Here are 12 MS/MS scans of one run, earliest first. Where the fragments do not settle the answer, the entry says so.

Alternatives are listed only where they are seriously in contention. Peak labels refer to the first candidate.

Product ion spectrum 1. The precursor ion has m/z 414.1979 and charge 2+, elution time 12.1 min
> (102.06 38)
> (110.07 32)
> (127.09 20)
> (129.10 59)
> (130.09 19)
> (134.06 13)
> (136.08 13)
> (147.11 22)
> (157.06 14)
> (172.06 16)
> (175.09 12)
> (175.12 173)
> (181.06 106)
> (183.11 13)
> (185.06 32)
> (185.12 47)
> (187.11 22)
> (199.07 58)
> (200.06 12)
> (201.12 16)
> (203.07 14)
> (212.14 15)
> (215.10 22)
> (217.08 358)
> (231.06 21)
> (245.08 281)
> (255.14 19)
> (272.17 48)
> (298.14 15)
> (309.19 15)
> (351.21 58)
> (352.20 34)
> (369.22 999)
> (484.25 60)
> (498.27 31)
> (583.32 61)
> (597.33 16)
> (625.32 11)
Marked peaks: y1 +R at 175.12 | y2 +P at 272.17 | y3 +P at 369.22 | y4 +D at 484.25 | y5 +V at 583.32 | b2 +DE at 245.08 | y2-NH3 at 255.14 | y3-H2O at 351.21 | y3-NH3 at 352.20 | a2 at 217.08 | VD-CO internal at 187.11 | VD internal at 215.10 | imm E at 102.06
Sequence: DEVDPPR [0.95]

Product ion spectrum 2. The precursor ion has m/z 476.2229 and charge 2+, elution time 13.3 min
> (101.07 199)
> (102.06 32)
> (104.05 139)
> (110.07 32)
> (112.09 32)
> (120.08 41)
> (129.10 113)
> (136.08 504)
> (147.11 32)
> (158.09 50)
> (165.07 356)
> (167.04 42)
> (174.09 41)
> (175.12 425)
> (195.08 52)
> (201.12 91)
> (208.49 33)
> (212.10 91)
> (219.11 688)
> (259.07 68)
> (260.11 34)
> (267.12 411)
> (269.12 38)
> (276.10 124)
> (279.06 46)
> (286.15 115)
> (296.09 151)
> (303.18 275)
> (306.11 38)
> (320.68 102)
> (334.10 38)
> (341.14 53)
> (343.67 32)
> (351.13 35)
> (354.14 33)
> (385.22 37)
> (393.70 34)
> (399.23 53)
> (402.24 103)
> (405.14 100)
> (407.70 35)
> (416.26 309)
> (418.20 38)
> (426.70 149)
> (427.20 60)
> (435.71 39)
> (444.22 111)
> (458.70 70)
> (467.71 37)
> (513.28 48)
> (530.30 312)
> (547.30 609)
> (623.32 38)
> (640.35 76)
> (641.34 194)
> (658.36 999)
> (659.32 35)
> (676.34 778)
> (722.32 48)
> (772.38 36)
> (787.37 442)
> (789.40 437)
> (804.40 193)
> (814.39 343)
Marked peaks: y1 +R at 175.12 | y2 +Q at 303.18 | y3 +L at 416.26 | y4 +M at 547.30 | y5 +E at 676.34 | y6 +Q at 804.40 | b2 +M[Oxidation]Q at 276.10 | b3 +E at 405.14 | y1-NH3 at 158.09 | y2-NH3 at 286.15 | y3-NH3 at 399.23 | y5-NH3 at 659.32 | y6-NH3 at 787.37 | y6-H2O++ at 393.70 | b2-CH4SO at 212.10 | b2-NH3 at 259.07 | b3-CH4SO at 341.14 | parent-CH4SO++ at 444.22 | parent-NH3++ at 467.71 | imm Q at 101.07 | imm E at 102.06 | imm M at 104.05 | imm R-NH3 at 112.09
Sequence: M[Oxidation]QEMLQR [0.99]

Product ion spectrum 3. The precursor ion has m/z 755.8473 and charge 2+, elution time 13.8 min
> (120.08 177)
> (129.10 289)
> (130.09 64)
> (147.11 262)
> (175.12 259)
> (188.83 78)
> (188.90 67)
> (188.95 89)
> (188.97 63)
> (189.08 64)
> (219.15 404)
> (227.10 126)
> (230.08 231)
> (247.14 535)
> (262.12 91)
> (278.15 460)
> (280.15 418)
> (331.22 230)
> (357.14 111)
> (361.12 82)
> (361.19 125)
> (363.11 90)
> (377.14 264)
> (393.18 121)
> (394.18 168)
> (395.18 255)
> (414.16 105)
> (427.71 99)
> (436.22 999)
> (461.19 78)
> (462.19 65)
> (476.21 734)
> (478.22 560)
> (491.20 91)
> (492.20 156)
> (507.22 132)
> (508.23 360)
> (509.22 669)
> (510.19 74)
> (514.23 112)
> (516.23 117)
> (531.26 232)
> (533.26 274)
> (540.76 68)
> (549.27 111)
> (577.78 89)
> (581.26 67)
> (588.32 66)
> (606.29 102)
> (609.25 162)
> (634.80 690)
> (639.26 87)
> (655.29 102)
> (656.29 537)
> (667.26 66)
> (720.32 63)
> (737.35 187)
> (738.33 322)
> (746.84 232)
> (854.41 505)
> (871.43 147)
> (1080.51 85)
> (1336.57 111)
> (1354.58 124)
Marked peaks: y1 +R at 175.12 | y2 +R at 331.22 | y4 +QE at 588.32 | y7 +PGE at 871.43 | y7++ at 436.22 | y9++ +PE at 549.27 | y10++ +G at 577.78 | y11++ +G at 606.29 | y12++ +G at 634.80 | b4 at 357.14 | b5 +G at 414.16 | b13 at 1336.57 | y7-NH3 at 854.41 | y7-NH3++ at 427.71 | y9-NH3 at 1080.51 | y9-NH3++ at 540.76 | parent-H2O++ at 746.84
Sequence: [Acetyl]-AEGGGPEPGEQERR [0.99]

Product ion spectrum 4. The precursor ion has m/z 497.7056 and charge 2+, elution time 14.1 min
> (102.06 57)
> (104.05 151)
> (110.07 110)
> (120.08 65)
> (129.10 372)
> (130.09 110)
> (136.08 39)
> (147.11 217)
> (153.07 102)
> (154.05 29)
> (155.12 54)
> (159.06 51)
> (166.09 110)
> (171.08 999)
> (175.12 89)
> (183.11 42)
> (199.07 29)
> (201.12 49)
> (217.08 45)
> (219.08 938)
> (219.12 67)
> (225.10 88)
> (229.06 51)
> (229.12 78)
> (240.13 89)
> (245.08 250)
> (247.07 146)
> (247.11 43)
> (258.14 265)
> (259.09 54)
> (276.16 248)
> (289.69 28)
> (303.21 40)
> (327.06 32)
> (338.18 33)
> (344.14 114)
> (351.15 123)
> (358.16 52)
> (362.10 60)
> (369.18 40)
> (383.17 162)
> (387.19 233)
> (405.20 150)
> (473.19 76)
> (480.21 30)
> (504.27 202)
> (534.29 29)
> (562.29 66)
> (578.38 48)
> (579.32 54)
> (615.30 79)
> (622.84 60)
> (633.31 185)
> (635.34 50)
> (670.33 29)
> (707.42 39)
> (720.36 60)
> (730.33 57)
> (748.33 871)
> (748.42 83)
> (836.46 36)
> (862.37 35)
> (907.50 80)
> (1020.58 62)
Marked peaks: y1 +K at 147.11 | y2 +E at 276.16 | y3 +E at 405.20 | y4 +V at 504.27 | y5 +E at 633.31 | y6 +D at 748.33 | b2 +DM at 247.07 | b3 +D at 362.10 | y1-H2O at 129.10 | y1-NH3 at 130.09 | y2-H2O at 258.14 | y3-H2O at 387.19 | y5-H2O at 615.30 | y6-H2O at 730.33 | b2-H2O at 229.06 | a2 at 219.08 | EV-CO internal at 201.12 | DE-CO internal at 217.08 | EV internal at 229.12 | DE internal at 245.08 | EE internal at 259.09 | DEV internal at 344.14 | EVE internal at 358.16 | DEVE internal at 473.19 | imm E at 102.06 | imm M at 104.05
Sequence: DMDEVEEK [0.99]

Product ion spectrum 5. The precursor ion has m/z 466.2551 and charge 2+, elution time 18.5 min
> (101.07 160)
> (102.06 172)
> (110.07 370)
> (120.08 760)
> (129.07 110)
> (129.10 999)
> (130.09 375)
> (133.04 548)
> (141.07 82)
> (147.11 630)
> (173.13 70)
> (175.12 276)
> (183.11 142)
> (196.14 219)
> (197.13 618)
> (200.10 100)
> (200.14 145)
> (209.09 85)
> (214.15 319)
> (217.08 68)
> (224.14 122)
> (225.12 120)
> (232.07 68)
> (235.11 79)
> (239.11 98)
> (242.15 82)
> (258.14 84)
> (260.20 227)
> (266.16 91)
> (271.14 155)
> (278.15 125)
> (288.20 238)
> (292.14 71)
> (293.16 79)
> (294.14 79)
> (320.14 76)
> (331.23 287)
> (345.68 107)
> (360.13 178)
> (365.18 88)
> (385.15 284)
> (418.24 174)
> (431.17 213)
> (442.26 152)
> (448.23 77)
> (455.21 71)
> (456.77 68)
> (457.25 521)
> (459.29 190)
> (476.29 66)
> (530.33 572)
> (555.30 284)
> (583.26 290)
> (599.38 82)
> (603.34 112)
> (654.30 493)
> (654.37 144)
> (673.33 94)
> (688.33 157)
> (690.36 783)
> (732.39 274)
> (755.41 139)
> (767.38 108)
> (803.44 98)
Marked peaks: y1 +K at 147.11 | y2 +L at 260.20 | y3 +A at 331.23 | y4 +Q at 459.29 | y5 +A at 530.33 | y6 +C[Carbamidomethyl] at 690.36 | y6++ at 345.68 | y7 +L at 803.44 | b2 +QL at 242.15 | y1-H2O at 129.10 | y1-NH3 at 130.09 | y4-NH3 at 442.26 | y6-NH3 at 673.33 | b2-H2O at 224.14 | b2-NH3 at 225.12 | b3-NH3 at 385.15 | b4-H2O at 455.21 | b5-H2O at 583.26 | b6-H2O at 654.30 | b7-H2O at 767.38 | a1 at 101.07 | a2 at 214.15 | parent-H2O++ at 457.25 | AQ internal at 200.10 | C[Carbamidomethyl]A internal at 232.07 | AQA internal at 271.14 | C[Carbamidomethyl]AQ internal at 360.13 | C[Carbamidomethyl]AQA internal at 431.17 | imm C(cam) at 133.04
Sequence: QLC[Carbamidomethyl]AQALK [0.99]

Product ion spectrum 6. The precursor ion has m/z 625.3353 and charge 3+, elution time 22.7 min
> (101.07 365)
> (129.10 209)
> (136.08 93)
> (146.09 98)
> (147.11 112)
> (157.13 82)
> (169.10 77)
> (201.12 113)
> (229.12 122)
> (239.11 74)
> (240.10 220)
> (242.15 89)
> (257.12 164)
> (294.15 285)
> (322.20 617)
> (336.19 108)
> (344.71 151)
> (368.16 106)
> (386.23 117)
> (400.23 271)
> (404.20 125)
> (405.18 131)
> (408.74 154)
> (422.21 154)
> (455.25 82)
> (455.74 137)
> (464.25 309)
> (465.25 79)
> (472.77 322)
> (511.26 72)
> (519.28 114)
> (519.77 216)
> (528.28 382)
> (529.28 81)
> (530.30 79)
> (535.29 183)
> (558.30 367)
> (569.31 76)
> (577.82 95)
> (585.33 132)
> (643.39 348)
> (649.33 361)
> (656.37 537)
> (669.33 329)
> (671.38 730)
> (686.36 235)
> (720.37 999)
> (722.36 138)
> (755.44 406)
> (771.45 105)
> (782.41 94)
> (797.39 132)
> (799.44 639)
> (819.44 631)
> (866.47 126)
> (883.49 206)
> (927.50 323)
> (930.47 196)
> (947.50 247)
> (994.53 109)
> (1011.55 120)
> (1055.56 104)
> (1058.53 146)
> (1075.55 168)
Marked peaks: y1 +K at 147.11 | y2 +M[Oxidation] at 294.15 | y3 +Q at 422.21 | y4 +L at 535.29 | y5 +N at 649.33 | y6 +A at 720.37 | y7 +V at 819.44 | y8 +Q at 947.50 | y9 +Q at 1075.55 | b3 +RKD at 400.23 | b5 +SA at 558.30 | b6 +I at 671.38 | b6++ at 336.19 | b7 +Q at 799.44 | b8 +Q at 927.50 | b8++ at 464.25 | b9 +Q at 1055.56 | b9++ at 528.28 | b10++ +V at 577.82 | y1-H2O at 129.10 | y3-H2O at 404.20 | y3-NH3 at 405.18 | y5-CH4SO at 585.33 | y6-CH4SO at 656.37 | y7-CH4SO at 755.44 | y8-NH3 at 930.47 | y9-CH4SO at 1011.55 | y9-NH3 at 1058.53 | b7-NH3 at 782.41 | b8-H2O++ at 455.25 | b8-NH3++ at 455.74 | b9-H2O++ at 519.28 | b9-NH3++ at 519.77 | b10-NH3++ at 569.31 | a5 at 530.30 | a6 at 643.39 | a7 at 771.45 | IQ internal at 242.15 | QQ internal at 257.12 | imm Q at 101.07
Sequence: RKDSAIQQQVANLQM[Oxidation]K [0.99]

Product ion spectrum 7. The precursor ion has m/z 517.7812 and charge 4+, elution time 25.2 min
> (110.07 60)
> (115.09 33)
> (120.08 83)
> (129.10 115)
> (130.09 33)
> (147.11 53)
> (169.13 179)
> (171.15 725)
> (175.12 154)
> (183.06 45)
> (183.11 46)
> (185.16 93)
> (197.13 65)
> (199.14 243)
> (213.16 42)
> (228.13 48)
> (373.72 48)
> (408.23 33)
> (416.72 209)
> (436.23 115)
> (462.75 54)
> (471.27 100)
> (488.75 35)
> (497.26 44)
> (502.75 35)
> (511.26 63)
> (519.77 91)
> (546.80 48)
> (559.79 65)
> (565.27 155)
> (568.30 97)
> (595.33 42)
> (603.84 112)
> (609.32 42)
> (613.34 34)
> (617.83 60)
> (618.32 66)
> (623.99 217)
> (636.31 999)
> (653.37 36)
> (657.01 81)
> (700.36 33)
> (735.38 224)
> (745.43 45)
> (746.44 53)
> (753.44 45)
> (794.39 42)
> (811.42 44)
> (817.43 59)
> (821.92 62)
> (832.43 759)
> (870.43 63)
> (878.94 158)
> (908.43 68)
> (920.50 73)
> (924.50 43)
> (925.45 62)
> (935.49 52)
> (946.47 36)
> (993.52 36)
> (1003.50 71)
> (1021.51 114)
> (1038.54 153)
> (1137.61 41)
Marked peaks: y1 +R at 175.12 | y3 +NF at 436.23 | y4 +E at 565.27 | y5 +A at 636.31 | y6 +V at 735.38 | y7 +P at 832.43 | y7++ at 416.72 | y8 +N at 946.47 | y9 +G at 1003.50 | y13++ at 700.36 | y15++ +SR at 821.92 | y16++ +N at 878.94 | y17++ +L at 935.49 | y17+++ at 623.99 | y18+++ +V at 657.01 | b2 +VV at 199.14 | y16-NH3++ at 870.43 | a2 at 171.15 | PV-CO internal at 169.13 | VL-CO internal at 185.16 | PV internal at 197.13 | VL internal at 213.16 | LN internal at 228.13 | LNSR internal at 471.27 | imm F at 120.08
Sequence: VVLNSRPGKNGNPVAENFR [0.99]

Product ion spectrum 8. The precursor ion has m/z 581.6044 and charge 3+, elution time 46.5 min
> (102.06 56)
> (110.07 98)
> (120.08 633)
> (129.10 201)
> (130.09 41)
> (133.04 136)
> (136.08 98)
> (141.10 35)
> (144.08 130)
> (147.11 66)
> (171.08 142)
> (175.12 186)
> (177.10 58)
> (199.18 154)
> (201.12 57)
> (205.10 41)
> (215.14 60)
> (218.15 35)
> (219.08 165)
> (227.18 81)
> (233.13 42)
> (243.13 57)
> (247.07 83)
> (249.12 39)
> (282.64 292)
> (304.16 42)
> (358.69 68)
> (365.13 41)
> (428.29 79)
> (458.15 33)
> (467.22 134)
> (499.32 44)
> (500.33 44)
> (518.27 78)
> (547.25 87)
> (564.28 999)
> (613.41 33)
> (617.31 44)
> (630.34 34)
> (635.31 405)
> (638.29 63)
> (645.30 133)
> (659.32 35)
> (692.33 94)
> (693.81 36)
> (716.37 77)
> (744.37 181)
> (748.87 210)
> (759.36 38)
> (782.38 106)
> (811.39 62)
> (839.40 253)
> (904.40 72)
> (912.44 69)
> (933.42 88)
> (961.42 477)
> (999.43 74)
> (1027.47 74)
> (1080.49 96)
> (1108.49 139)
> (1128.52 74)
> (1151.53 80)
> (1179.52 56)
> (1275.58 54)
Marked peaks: y1 +R at 175.12 | y2 +E at 304.16 | y3 +Y at 467.22 | y4 +P at 564.28 | y4++ at 282.64 | y5 +A at 635.31 | y6 +F at 782.38 | y7 +G at 839.40 | y8 +C[Carbamidomethyl] at 999.43 | y11++ +REV at 692.33 | y12++ +I at 748.87 | b2 +DM at 247.07 | b5 +IRE at 645.30 | b6 +V at 744.37 | b7 +C[Carbamidomethyl] at 904.40 | b8 +G at 961.42 | b9 +F at 1108.49 | b10 +A at 1179.52 | y4-NH3 at 547.25 | y5-H2O at 617.31 | y9-H2O at 1080.49 | a2 at 219.08 | a6 at 716.37 | a8 at 933.42 | a10 at 1151.53 | GF-CO internal at 177.10 | GF internal at 205.10 | C[Carbamidomethyl]GF internal at 365.13 | imm E at 102.06 | imm F at 120.08 | imm C(cam) at 133.04 | imm Y at 136.08
Sequence: DMIREVC[Carbamidomethyl]GFAPYER [0.99]
Further peaks fit a co-eluting peptide: LLLEFTDTSYEEKR [z=3] - b2 at 227.18 | y6 at 811.39 | y7 at 912.44 | y8 at 1027.47 | y9 at 1128.52 | y10 at 1275.58

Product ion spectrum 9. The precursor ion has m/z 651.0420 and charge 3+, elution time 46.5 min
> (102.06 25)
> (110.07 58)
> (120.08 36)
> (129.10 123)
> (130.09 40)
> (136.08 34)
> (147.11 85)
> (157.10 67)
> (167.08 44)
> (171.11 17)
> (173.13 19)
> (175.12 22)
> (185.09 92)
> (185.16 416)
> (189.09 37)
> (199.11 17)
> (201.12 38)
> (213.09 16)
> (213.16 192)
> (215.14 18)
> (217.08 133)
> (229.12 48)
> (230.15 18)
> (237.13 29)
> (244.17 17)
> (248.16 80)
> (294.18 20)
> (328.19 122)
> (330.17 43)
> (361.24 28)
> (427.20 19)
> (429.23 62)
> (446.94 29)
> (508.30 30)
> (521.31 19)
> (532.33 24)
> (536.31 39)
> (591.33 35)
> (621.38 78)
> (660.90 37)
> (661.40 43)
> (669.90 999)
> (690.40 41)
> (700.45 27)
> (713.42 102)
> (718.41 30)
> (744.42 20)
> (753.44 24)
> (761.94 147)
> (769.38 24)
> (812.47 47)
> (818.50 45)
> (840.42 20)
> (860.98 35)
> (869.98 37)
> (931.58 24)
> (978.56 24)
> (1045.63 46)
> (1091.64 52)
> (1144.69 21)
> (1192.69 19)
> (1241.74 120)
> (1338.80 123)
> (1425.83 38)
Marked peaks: y1 +K at 147.11 | y2 +T at 248.16 | y3 +I at 361.24 | y5 +TE at 591.33 | y6 +V at 690.40 | y7 +K at 818.50 | y8 +L at 931.58 | y9 +N at 1045.63 | y10 +V at 1144.69 | y11 +P at 1241.74 | y11++ at 621.38 | y12 +P at 1338.80 | y12++ at 669.90 | y13 +S at 1425.83 | y13++ at 713.42 | y14++ +P at 761.94 | y15++ +T at 812.47 | y16++ +D at 869.98 | b2 +VL at 213.16 | b3 +D at 328.19 | b4 +T at 429.23 | y1-H2O at 129.10 | y1-NH3 at 130.09 | y2-H2O at 230.15 | y4-NH3++ at 237.13 | y12-H2O++ at 660.90 | y12-NH3++ at 661.40 | y14-NH3++ at 753.44 | y16-H2O++ at 860.98 | a2 at 185.16 | PS-CO internal at 157.10 | PS-H2O internal at 167.08 | TP-CO internal at 171.11 | VT-CO internal at 173.13 | PS internal at 185.09 | DT-CO internal at 189.09 | TP internal at 199.11 | VT internal at 201.12 | IT internal at 215.14 | DT internal at 217.08 | LD internal at 229.12 | PPV internal at 294.18 | LDT internal at 330.17 | PPVNL internal at 521.31 | imm E at 102.06
Sequence: VLDTPSPPVNLKVTEITK [0.99]

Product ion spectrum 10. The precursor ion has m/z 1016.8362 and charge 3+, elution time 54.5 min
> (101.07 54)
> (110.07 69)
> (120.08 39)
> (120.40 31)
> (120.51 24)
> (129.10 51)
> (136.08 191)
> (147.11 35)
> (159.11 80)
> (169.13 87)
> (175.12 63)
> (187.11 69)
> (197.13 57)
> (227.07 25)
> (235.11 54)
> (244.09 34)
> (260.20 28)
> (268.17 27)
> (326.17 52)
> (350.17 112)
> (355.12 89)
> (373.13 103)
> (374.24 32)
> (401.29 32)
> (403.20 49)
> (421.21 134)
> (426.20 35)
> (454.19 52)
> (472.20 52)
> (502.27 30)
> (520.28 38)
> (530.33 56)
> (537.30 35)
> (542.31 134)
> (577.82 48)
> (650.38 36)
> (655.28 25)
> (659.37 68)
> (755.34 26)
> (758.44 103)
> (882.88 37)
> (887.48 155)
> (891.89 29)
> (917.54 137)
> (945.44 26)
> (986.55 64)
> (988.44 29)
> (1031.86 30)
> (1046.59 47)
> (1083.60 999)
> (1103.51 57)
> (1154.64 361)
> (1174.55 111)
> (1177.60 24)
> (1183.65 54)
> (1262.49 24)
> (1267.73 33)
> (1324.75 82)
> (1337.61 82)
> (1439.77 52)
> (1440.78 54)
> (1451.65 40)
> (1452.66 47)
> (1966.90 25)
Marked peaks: y1 +R at 175.12 | y3 +LL at 401.29 | y4 +E at 530.33 | y5 +E at 659.37 | y6 +V at 758.44 | y7 +E at 887.48 | y8 +V at 986.55 | y9 +P at 1083.60 | y9++ at 542.31 | y10 +A at 1154.64 | y10++ at 577.82 | y11 +L at 1267.73 | y12 +G at 1324.75 | y13 +D at 1439.77 | b2 +SV at 187.11 | b3 +Y at 350.17 | b4 +A at 421.21 | b5 +V at 520.28 | b9 at 945.44 | b11 +SA at 1103.51 | b12 +A at 1174.55 | b13 +Y at 1337.61 | b14 +N at 1451.65 | b4-H2O at 403.20 | b5-H2O at 502.27 | b18-NH3++ at 882.88 | a2 at 159.11 | PV-CO internal at 169.13 | PV internal at 197.13 | YA internal at 235.11 | APV internal at 268.17 | PVE internal at 326.17 | imm H at 110.07 | imm Y at 136.08 | y13 iso1 at 1440.78 | b14 iso1 at 1452.66
Sequence: SVYAVSSNHSAAYNGTDGLAPVEVEELLR [0.99]

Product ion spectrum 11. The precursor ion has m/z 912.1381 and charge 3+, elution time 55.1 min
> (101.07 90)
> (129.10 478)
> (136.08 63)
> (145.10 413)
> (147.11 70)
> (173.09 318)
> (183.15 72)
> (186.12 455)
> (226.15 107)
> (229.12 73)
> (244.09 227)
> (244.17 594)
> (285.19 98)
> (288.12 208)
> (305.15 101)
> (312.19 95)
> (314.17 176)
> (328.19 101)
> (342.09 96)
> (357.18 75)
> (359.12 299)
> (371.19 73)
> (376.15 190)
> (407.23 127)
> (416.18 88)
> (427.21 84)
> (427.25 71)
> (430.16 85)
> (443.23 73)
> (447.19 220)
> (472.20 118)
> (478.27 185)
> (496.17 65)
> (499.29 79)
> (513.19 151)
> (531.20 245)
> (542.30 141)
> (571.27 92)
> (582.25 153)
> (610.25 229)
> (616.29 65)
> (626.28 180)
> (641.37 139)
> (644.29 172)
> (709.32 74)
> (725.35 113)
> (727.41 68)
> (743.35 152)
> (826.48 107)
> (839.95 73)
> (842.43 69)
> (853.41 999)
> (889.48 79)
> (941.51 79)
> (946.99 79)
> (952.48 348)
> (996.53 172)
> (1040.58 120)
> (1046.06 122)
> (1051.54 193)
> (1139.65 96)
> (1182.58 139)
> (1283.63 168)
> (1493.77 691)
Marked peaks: y1 +K at 147.11 | y2 +P at 244.17 | y3 +Y at 407.23 | y4 +A at 478.27 | y7 +PYD at 853.41 | y7++ at 427.21 | y8 +V at 952.48 | y9 +V at 1051.54 | y10 +M at 1182.58 | y11 +T at 1283.63 | y13 +PL at 1493.77 | y15++ +GK at 839.95 | y16++ +V at 889.48 | y17++ +D at 946.99 | y18++ +V at 996.53 | y19++ +V at 1046.06 | b2 +TA at 173.09 | b3 +D at 288.12 | b4 +Q at 416.18 | b5 +D at 531.20 | b6 +L at 644.29 | b7 +V at 743.35 | b8 +V at 842.43 | y1-H2O at 129.10 | y2-H2O at 226.15 | b5-H2O at 513.19 | b6-H2O at 626.28 | b7-H2O at 725.35 | a2 at 145.10 | a6 at 616.29 | GK internal at 186.12 | DL internal at 229.12 | DQ internal at 244.09 | VGK internal at 285.19 | PLT internal at 312.19 | VVD internal at 314.17 | DLV internal at 328.19 | QDL internal at 357.18 | DQD internal at 359.12 | VDVG internal at 371.19 | PYD internal at 376.15 | DLVV internal at 427.25 | ADQD internal at 430.16 | PLTM internal at 443.23 | PYDA internal at 447.19 | DQDL internal at 472.20 | PLTMV internal at 542.30 | PYDAY internal at 610.25 | PLTMVV internal at 641.37 | imm Q at 101.07 | imm Y at 136.08
Sequence: TADQDLVVDVGKPLTMVVPYDAYPK [0.99]

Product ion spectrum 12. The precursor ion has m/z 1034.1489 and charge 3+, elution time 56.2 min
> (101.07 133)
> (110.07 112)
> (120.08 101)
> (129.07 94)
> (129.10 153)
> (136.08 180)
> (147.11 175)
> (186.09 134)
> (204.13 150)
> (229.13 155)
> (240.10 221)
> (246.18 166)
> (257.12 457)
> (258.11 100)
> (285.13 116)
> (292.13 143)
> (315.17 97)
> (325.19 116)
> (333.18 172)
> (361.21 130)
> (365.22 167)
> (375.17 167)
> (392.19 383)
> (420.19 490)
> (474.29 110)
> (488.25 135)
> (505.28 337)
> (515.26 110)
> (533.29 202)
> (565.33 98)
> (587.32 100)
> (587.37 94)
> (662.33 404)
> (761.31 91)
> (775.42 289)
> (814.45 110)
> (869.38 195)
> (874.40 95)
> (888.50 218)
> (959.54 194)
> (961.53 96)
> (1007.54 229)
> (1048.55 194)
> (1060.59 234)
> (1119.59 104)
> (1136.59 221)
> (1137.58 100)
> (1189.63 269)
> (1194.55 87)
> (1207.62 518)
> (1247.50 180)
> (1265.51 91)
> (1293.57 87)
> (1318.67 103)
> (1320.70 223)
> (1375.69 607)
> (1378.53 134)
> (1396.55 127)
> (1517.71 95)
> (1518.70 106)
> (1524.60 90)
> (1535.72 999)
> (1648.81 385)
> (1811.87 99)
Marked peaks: y1 +K at 147.11 | y2 +V at 246.18 | y3 +D at 361.21 | y4 +L at 474.29 | y5 +L at 587.37 | y8 +YQE at 1007.54 | y9 +E at 1136.59 | y10 +A at 1207.62 | y11 +L at 1320.70 | b2 +EQ at 258.11 | b10 at 1265.51 | b11 +M at 1396.55 | b12 +Q at 1524.60 | y1-H2O at 129.10 | b2-H2O at 240.10 | b10-H2O at 1247.50 | b11-H2O at 1378.53 | imm Q at 101.07 | imm Y at 136.08
Sequence: EQEM[Oxidation]TEMRDVMQQQLAEYQELLDVK [0.65] or EQEMTEM[Oxidation]RDVMQQQLAEYQELLDVK [0.35]

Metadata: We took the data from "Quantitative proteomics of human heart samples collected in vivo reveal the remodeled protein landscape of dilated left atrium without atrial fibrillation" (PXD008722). Taxon: Homo sapiens. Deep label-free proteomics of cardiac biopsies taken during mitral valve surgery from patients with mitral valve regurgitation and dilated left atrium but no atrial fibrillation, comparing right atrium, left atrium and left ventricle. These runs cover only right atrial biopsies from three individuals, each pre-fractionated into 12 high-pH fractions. Experimental condition: material: right atrium biopsy; clinical group: mitral valve regurgitation; fraction: 3. The protease here was trypsin. Precursors were fragmented using HCD; instrument: Q Exactive.